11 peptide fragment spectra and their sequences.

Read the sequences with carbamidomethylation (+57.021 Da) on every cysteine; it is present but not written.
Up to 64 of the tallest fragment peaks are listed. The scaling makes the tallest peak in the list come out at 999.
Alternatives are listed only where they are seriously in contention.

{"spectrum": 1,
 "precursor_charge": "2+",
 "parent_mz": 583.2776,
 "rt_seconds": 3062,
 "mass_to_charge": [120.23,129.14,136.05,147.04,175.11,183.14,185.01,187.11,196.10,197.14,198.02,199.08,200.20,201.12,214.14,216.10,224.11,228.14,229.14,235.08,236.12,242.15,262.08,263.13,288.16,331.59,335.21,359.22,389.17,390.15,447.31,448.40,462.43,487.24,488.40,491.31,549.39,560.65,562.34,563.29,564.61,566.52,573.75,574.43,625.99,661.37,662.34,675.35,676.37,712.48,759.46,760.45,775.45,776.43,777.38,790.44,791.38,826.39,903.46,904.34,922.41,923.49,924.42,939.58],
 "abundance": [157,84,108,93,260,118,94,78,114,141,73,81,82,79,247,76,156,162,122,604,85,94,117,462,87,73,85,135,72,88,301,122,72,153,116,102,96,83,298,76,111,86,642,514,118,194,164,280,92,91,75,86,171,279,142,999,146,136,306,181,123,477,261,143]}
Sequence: DFIDIDGQSR
Confidence: 0.99
Runners-up: nothing close
Explained intensity: 47%
Annotated peaks: 120.23 [Imm-F], 175.11 [y(1)], 235.08 [a(2)], 262.08 [y(2)], 263.13 [b(2)], 390.15 [y(3)], 447.31 [y(4)], 448.40 [y(4) 13C], 491.31 [b(4)], 562.34 [y(5)], 563.29 [y(5) 13C], 574.43 [prec-H2O++], 675.35 [y(6)], 676.37 [y(6) 13C], 776.43 [b(7)], 777.38 [b(7) 13C], 790.44 [y(7)], 791.38 [y(7) 13C], 903.46 [y(8)]

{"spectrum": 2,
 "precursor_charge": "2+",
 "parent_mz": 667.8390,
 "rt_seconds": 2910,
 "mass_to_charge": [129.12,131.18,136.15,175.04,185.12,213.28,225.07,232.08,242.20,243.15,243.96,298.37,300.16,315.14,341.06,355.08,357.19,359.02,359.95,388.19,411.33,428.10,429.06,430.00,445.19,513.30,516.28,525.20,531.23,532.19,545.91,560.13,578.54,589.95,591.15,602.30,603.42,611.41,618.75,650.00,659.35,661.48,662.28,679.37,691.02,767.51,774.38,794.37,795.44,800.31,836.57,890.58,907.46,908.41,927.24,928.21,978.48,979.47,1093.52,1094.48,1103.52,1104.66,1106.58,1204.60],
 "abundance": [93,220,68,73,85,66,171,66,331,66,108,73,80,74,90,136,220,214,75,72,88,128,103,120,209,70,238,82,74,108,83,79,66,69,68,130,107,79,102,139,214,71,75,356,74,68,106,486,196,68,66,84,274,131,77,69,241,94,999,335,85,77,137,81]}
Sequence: LQDALDYAGGVGR
Confidence: 0.99
Runners-up: nothing close
Explained intensity: 58%
Annotated peaks: 136.15 [Imm-Y], 175.04 [y(1)], 225.07 [b(2)-NH3], 232.08 [y(2)], 242.20 [b(2)], 357.19 [b(3)], 388.19 [y(4)], 428.10 [b(4)], 445.19 [y(5)], 513.30 [a(5)], 516.28 [y(6)], 602.30 [y(12)-H2O++], 611.41 [y(12)++], 662.28 [y(7)-NH3], 679.37 [y(7)], 794.37 [y(8)], 795.44 [y(8) 13C], 907.46 [y(9)], 908.41 [y(9) 13C], 978.48 [y(10)], 979.47 [y(10) 13C], 1093.52 [y(11)], 1094.48 [y(11) 13C], 1103.52 [b(11)], 1204.60 [y(12)-NH3]

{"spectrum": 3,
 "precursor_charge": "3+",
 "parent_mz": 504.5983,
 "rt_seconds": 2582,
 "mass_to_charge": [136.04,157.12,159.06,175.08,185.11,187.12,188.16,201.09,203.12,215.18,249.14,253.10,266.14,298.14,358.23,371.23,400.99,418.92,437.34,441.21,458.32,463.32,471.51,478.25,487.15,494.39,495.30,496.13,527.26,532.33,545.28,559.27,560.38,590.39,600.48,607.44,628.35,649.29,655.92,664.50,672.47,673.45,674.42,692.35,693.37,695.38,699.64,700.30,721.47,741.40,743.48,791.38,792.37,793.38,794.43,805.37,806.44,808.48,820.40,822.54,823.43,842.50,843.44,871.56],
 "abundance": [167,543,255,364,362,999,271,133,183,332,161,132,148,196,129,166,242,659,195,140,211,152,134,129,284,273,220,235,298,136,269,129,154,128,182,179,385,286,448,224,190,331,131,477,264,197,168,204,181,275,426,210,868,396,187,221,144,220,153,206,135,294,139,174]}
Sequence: LAQDELTLTSHQR
Confidence: 0.99
Runners-up: nothing close
Explained intensity: 22%
Annotated peaks: 157.12 [a(2) or y(1)-H2O], 175.08 [y(1)], 185.11 [b(2)], 371.23 [y(6)++], 478.25 [y(8)++], 527.26 [y(4)], 600.48 [y(10)++], 628.35 [y(5)], 664.50 [y(11)++], 700.30 [y(12)++], 741.40 [y(6)], 842.50 [y(7)], 843.44 [y(7) 13C]

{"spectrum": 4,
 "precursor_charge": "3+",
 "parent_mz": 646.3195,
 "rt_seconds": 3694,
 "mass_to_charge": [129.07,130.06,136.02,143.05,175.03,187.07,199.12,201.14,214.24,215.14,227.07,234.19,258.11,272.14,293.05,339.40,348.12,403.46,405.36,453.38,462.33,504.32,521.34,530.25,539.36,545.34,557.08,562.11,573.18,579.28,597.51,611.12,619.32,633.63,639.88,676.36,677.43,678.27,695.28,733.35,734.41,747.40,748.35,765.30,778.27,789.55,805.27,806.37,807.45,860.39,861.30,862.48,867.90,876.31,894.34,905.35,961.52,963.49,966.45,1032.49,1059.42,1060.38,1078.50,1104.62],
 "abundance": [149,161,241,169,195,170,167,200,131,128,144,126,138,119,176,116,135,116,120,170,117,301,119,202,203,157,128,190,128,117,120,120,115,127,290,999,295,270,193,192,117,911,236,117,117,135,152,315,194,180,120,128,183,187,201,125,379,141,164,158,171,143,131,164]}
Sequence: YEQEQQVATLAGDVVMR
Confidence: 0.99
Runners-up: nothing close
Explained intensity: 42%
Annotated peaks: 175.03 [y(1)], 293.05 [b(2)], 405.36 [y(3)], 504.32 [y(4)], 530.25 [b(9)-H2O++], 539.36 [b(9)++], 619.32 [y(5)], 676.36 [y(6)], 677.43 [y(6) 13C], 747.40 [y(7)], 748.35 [y(7) 13C], 806.37 [b(6)], 807.45 [b(6) 13C], 860.39 [y(8)], 861.30 [y(8) 13C], 905.35 [b(7)], 961.52 [y(9)], 1032.49 [y(10)]

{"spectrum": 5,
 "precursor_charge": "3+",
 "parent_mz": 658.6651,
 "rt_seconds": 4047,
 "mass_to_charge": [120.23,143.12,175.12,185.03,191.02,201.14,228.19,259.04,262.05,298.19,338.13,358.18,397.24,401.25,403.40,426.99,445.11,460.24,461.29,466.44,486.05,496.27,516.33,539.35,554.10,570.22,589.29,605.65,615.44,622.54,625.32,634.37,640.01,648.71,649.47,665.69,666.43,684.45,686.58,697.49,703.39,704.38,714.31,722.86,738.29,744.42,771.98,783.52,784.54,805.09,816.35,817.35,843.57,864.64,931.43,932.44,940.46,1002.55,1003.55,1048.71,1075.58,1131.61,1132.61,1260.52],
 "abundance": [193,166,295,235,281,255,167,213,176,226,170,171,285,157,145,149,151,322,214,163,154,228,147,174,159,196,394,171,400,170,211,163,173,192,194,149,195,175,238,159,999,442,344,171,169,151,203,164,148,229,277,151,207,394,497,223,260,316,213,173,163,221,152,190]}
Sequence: FAPSLVVEEADINEGLDR
Confidence: 0.99
Runners-up: nothing close
Explained intensity: 47%
Annotated peaks: 175.12 [y(1)], 191.02 [a(2)], 201.14 [b(2)-H2O], 298.19 [b(3)-H2O], 403.40 [y(3) or b(4)], 460.24 [y(4)], 466.44 [y(8)++], 516.33 [b(5)], 589.29 [y(5)], 615.44 [b(6)], 684.45 [b(13)-H2O++], 703.39 [y(6)], 704.38 [y(6) 13C], 714.31 [b(7)], 816.35 [y(7)], 817.35 [y(7) 13C], 931.43 [y(8)], 932.44 [y(8) 13C], 1002.55 [y(9)], 1003.55 [y(9) 13C], 1131.61 [y(10)], 1132.61 [y(10) 13C], 1260.52 [y(11)]

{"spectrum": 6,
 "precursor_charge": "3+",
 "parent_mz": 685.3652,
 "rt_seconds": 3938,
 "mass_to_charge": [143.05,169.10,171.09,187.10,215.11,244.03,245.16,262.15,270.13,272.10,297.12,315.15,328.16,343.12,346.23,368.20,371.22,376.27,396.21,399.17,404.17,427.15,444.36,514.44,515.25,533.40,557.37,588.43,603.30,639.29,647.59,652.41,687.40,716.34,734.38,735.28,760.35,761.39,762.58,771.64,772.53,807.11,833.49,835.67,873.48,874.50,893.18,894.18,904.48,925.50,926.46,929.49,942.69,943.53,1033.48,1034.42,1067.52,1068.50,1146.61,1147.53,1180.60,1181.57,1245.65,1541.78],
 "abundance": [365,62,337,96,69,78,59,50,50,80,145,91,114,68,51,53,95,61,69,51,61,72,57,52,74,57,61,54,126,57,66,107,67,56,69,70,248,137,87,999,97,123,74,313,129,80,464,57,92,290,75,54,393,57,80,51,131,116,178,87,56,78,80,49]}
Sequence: AVVDGAPAQVLEAVSKDAADK
Confidence: 0.99
Runners-up: nothing close
Explained intensity: 54%
Annotated peaks: 143.05 [a(2)], 171.09 [b(2)], 262.15 [y(2)], 270.13 [b(3)], 315.15 [y(3)-H2O], 404.17 [y(4)], 557.37 [y(17)+++], 687.40 [y(13)++], 716.34 [y(7)-H2O], 734.38 [y(7)], 771.64 [y(15)++], 807.11 [y(16)++], 833.49 [y(8)], 835.67 [y(17)++], 893.18 [y(18)++], 904.48 [y(9)], 942.69 [y(19)++], 1033.48 [y(10)], 1034.42 [y(10) 13C], 1146.61 [y(11)], 1147.53 [y(11) 13C], 1245.65 [y(12)], 1541.78 [y(15)]

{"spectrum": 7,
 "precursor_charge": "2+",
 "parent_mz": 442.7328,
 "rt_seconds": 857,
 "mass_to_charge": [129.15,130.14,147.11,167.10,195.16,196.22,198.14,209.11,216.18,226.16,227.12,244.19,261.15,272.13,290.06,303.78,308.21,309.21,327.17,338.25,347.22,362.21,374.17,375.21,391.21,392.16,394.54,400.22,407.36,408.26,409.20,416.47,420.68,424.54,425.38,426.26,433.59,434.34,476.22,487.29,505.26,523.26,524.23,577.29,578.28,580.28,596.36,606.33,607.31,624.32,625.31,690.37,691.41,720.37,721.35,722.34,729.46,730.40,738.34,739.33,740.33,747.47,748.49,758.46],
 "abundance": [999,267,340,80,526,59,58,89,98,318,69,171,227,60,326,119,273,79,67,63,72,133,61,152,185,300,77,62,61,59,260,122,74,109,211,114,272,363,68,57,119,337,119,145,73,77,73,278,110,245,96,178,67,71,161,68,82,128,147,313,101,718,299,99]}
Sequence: HGLTNTNK
Confidence: 0.99
Runners-up: nothing close
Explained intensity: 63%
Annotated peaks: 129.15 [y(1)-H2O], 147.11 [y(1)], 167.10 [a(2)], 195.16 [b(2)], 261.15 [y(2)], 290.06 [b(3)-H2O], 308.21 [b(3)], 362.21 [y(3)], 374.17 [y(7)++], 391.21 [b(4)-H2O], 409.20 [b(4)], 433.59 [prec-H2O++], 476.22 [y(4)], 505.26 [b(5)-H2O], 523.26 [b(5)], 524.23 [b(5) 13C], 577.29 [y(5)], 578.28 [y(5) 13C], 596.36 [a(6)], 606.33 [b(6)-H2O], 624.32 [b(6)], 625.31 [b(6) 13C], 690.37 [y(6)], 691.41 [y(6) 13C], 720.37 [b(7)-H2O], 721.35 [b(7)-NH3], 722.34 [b(7)-NH3 13C], 730.40 [y(7)-NH3], 738.34 [b(7)], 747.47 [y(7)], 748.49 [y(7) 13C]

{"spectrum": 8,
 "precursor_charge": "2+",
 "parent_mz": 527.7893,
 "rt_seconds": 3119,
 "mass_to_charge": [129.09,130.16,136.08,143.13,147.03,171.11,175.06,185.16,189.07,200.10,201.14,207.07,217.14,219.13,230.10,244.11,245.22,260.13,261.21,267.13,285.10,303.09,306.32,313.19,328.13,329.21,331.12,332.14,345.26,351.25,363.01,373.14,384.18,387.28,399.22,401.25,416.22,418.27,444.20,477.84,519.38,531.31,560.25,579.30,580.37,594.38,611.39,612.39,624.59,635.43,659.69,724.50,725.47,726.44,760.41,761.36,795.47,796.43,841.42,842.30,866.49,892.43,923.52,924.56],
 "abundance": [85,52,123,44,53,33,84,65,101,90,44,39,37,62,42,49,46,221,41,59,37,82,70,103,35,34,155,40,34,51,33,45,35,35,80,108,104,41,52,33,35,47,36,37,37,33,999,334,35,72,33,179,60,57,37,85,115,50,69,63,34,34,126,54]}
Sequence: MGAALPIPER
Confidence: 0.99
Runners-up: nothing close
Explained intensity: 58%
Annotated peaks: 171.11 [b(2)-H2O], 175.06 [y(1)], 189.07 [b(2)], 260.13 [b(3)], 303.09 [a(4)], 313.19 [b(4)-H2O], 331.12 [b(4)], 384.18 [y(3)-NH3], 401.25 [y(3)], 416.22 [a(5)], 444.20 [b(5)], 594.38 [y(5)-NH3], 611.39 [y(5)], 612.39 [y(5) 13C], 724.50 [y(6)], 725.47 [y(6) 13C], 795.47 [y(7)], 796.43 [y(7) 13C], 866.49 [y(8)], 923.52 [y(9)], 924.56 [y(9) 13C]

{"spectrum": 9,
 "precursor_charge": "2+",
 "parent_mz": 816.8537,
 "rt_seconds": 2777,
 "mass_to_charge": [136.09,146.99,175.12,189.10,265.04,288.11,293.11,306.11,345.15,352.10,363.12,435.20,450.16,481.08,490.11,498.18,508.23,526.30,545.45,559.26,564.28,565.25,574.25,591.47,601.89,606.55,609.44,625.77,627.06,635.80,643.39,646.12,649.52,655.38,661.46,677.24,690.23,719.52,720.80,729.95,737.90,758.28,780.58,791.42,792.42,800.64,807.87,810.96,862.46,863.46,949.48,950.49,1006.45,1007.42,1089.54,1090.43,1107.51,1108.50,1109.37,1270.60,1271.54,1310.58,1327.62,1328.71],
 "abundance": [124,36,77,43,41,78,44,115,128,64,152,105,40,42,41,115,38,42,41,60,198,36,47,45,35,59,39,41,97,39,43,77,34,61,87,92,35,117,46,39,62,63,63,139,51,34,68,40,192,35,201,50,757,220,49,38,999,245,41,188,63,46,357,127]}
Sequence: SSMGYTGSADIEQMR
Confidence: 0.99
Runners-up: nothing close
Explained intensity: 68%
Annotated peaks: 136.09 [Imm-Y], 146.99 [a(2)], 306.11 [b(3) or y(2)], 345.15 [b(4)-H2O], 363.12 [b(4)], 498.18 [a(5)], 508.23 [b(5)-H2O], 526.30 [b(5)], 627.06 [y(11)-H2O++ or b(6)], 635.80 [y(11)++], 791.42 [y(6)], 792.42 [y(6) 13C], 807.87 [prec-H2O++], 862.46 [y(7)], 863.46 [y(7) 13C], 949.48 [y(8)], 950.49 [y(8) 13C], 1006.45 [y(9)], 1007.42 [y(9) 13C], 1089.54 [y(10)-H2O], 1107.51 [y(10)], 1108.50 [y(10) 13C], 1270.60 [y(11)], 1271.54 [y(11) 13C], 1327.62 [y(12)], 1328.71 [y(12) 13C]

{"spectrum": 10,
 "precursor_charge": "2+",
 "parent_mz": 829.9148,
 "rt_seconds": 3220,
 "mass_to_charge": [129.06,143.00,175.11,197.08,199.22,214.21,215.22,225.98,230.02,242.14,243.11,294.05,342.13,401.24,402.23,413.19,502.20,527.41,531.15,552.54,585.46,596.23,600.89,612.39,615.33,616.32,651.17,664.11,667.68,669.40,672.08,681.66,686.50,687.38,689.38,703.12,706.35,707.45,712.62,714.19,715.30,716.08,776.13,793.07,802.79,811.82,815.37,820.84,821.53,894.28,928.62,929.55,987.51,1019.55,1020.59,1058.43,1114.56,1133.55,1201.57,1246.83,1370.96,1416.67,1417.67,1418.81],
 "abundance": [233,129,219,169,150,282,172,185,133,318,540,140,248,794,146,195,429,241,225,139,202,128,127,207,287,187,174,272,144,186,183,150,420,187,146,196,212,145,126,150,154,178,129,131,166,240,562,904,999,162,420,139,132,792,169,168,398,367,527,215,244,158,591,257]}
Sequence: QLSESGELEALTPER
Confidence: 0.99
Runners-up: nothing close
Explained intensity: 42%
Annotated peaks: 175.11 [y(1)], 214.21 [a(2)], 242.14 [b(2)], 401.24 [y(3)], 402.23 [y(3) 13C], 502.20 [y(4)], 615.33 [y(5)], 669.40 [y(6)-NH3], 686.50 [y(6)], 687.38 [y(6) 13C], 714.19 [b(7)-NH3], 815.37 [y(7)], 820.84 [prec-H2O++], 928.62 [y(8)], 929.55 [y(8) 13C], 1114.56 [y(10)], 1201.57 [y(11)], 1417.67 [y(13)], 1418.81 [y(13) 13C]

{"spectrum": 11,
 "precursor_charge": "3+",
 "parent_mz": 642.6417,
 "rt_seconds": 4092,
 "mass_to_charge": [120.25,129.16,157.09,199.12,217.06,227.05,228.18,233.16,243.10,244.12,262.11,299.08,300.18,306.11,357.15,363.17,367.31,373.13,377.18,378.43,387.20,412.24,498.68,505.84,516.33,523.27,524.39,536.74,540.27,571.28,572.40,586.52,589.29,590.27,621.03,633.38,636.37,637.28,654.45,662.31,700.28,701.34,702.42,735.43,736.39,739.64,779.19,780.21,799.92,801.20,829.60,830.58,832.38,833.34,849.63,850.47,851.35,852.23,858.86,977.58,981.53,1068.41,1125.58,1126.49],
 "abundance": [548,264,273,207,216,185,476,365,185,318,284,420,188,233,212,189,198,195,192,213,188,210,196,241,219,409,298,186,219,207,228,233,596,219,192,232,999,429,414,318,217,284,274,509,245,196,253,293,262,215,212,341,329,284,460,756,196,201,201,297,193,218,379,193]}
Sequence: LNAIQNFGSMDVLCTDK
Confidence: 0.99
Runners-up: nothing close
Explained intensity: 41%
Annotated peaks: 120.25 [Imm-F], 129.16 [y(1)-H2O], 228.18 [b(2)], 262.11 [y(2)], 299.08 [b(3)], 363.17 [y(3)], 412.24 [b(4)], 523.27 [y(4)], 540.27 [b(5)], 636.37 [y(5)], 637.28 [y(5) 13C], 654.45 [b(6)], 735.43 [y(6)], 736.39 [y(6) 13C], 850.47 [y(7)], 851.35 [y(7) 13C], 981.53 [y(8)], 1068.41 [y(9)], 1125.58 [y(10)], 1126.49 [y(10) 13C]

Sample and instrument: enzyme=trypsin. The instrument was Orbitrap Fusion, and the fragmentation method was HCD. Low-resolution MS/MS; allow 0.5 m/z on fragment masses.